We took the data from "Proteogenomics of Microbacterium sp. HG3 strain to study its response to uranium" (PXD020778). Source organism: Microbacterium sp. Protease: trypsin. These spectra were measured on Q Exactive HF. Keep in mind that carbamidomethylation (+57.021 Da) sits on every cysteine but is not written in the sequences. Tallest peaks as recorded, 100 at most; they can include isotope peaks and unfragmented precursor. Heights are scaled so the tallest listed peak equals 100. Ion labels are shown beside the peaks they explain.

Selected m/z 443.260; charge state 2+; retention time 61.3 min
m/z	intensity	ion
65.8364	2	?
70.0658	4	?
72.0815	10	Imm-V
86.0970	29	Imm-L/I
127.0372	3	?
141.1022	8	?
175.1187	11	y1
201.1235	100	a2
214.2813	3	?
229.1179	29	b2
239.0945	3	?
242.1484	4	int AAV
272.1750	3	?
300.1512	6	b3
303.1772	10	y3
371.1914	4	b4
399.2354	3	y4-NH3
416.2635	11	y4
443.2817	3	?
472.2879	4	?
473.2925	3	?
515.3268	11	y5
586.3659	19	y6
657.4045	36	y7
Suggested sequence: DIAAVIGAR (0.50); else DIAAVLGAR (0.50)
These differ only by I and L, which have the same mass.
Measured neutral mass: 884.505 Da